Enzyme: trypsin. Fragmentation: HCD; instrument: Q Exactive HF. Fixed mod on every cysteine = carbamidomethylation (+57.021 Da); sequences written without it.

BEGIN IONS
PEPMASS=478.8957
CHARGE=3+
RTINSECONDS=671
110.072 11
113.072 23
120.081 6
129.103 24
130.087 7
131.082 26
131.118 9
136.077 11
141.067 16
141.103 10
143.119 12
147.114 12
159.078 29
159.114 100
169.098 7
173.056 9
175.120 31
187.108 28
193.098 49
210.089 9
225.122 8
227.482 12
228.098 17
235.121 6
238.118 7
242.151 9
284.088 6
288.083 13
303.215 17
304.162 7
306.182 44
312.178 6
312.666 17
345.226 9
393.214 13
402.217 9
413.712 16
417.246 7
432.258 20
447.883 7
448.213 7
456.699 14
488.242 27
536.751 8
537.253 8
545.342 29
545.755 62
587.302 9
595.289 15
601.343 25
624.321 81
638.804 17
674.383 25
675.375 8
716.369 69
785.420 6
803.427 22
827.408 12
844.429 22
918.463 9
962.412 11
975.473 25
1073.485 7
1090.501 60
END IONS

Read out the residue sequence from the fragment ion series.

For precursor m/z 478.8957 and charge 3+: neutral mass 1433.665 Da.

y-ion series, C-terminus onward, starting at 19.018 (water plus a proton):
y1 147.114: +128.096 = K
y2 303.215: +156.101 = R
y3 432.258: +129.043 = E
y4 545.342: +113.084 = L/I
y5 674.383: +129.041 = E
y6 803.427: +129.044 = E
y7 918.463: +115.036 = D
y8 975.473: +57.010 = G
y9 1090.501: +115.028 = D
From the final y ion to the full peptide (MH+): 344.17 = a gap, not read here

Together the steps give [344.17]DGDEELERK, with each open stretch written as its mass. Leu and Ile weigh the same, so both are written L.

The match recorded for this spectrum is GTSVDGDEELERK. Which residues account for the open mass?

344.17: GTSV, 344.170 by calculation
Whole peptide: calculated 1433.663 Da, measured 1433.665.

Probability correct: 99%
Annotated peaks: [(129.103, "y1-H2O"), (130.087, "y1-NH3"), (131.082, "a2"), (141.067, "b2-H2O"), (147.114, "y1"), (159.078, "b2"), (228.098, "b3-H2O"), (288.083, "int. DGD"), (303.215, "y2"), (393.214, "y6-H2O(2+)"), (402.217, "y6(2+)"), (432.258, "y3"), (488.242, "y8(2+)"), (536.751, "y9-H2O(2+)"), (537.253, "y9-H2O(2+)+i"), (545.342, "y4"), (545.755, "y9(2+)"), (595.289, "y10(2+)"), (638.804, "y11(2+)"), (674.383, "y5"), (785.420, "y6-H2O"), (803.427, "y6"), (918.463, "y7"), (975.473, "y8"), (1073.485, "y9-NH3"), (1090.501, "y9")]